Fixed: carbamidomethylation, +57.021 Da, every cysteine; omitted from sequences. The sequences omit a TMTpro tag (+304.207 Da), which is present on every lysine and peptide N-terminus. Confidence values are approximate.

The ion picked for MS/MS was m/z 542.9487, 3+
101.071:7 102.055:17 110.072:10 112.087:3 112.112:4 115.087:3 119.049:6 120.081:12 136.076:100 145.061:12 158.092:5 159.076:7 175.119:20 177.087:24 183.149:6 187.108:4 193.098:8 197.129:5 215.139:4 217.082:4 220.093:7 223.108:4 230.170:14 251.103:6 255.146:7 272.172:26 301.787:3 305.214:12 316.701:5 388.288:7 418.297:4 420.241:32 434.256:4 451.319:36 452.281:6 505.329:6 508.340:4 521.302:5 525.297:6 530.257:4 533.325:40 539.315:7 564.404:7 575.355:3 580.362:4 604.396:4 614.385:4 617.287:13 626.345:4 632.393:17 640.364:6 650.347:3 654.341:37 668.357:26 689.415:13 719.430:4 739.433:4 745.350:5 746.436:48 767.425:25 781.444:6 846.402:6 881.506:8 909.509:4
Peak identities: {"175.119": "y1", "272.172": "y2", "530.257": "y4", "617.287": "y5", "745.350": "y6", "846.402": "y7", "452.281": "b1", "539.315": "b2", "668.357": "b3", "781.444": "b4", "158.092": "y1-NH3", "255.146": "y2-NH3", "521.302": "b2-H2O", "650.347": "b3-H2O", "640.364": "a3", "101.071": "Imm-Q", "102.055": "Imm-E", "112.087": "Imm-R-NH3", "120.081": "Imm-F", "305.214": "whole tag"}
What it could be:
1. FSELTQSEEPR (confidence 99%)
Modifications: only the fixed ones; Elemental formula: C64[13C]7H112N16[15N]2O25; Theoretical neutral mass: 1625.8222 Da; Precursor mass error: +1.3 ppm; Bond coverage: 9 of 10; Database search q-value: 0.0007; Measured neutral mass: 1625.824 Da

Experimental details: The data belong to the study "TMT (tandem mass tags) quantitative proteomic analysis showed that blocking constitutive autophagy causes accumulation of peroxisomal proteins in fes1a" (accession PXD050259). The sample derives from Arabidopsis thaliana. Conditions of this sample: material: seedlings; medium: MS solid medium. Digestion: trypsin. Fragment spectra were generated by HCD and measured on Q Exactive HF.